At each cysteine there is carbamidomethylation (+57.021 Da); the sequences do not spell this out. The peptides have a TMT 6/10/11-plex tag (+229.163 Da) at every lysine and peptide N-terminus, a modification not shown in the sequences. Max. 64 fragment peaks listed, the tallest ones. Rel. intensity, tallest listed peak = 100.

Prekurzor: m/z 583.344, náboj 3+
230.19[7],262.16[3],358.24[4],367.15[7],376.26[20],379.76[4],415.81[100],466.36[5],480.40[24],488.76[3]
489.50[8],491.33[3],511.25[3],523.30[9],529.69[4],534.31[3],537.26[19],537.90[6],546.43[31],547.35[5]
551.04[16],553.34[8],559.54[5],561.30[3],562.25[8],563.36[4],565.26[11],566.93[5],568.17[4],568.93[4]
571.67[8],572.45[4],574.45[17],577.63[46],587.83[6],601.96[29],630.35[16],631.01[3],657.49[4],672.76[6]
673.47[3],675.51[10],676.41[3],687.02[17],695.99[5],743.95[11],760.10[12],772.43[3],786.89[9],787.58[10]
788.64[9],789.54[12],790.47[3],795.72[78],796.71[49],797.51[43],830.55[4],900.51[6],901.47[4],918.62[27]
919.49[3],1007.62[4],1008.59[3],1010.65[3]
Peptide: KQDENEGIK (very strong, 99%)
Modifications: only the fixed ones; Molecular formula: C67[13C]12H133N16[15N]3O24; Monoisotopic mass: 1747.0084 Da; Explained intensity: 49%; Bonds covered: 6 of 8; Protein match: Centrosomal protein of 70 kDa (CEP70, Q8NHQ1); Position in protein: 428-436; Organism: Homo sapiens; Neutral mass: 1747.010 Da
Annotation: {"b3++": 415.81, "prec-H2O+++": 577.63, "y3": 546.43, "b6++": 601.96, "y6": 918.62, "b4++": 480.40, "y1": 376.26, "b5++": 537.26, "b8++": 687.02, "b7++": 630.35, "y5": 789.54, "y4": 675.51, "y2": 489.50, "y6-H2O": 900.51, "a1": 559.54, "y3 iso1": 547.35, "b3": 830.55, "y6-H2O iso1": 901.47, "y4-H2O": 657.49, "y4 iso1": 676.41, "y6 iso1": 919.49, "y5 iso1": 790.47}

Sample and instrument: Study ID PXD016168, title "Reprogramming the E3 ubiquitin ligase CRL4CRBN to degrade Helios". The specimen is from Homo sapiens. Experimental condition: run type: fraction series; strain: Jurkat; material: cells; health: T-cell acute lymphoblastic leukemia cell line; time: 4 hours; tmt channels: vehicle (DMSO) x3, ALV1 1 µM, ALV2 1 µM; fraction: 17. Digestion of the proteins employed trypsin. Note that the data were acquired on Orbitrap Fusion Lumos with CID fragmentation. The fragment scans are low resolution (about ±0.5 m/z).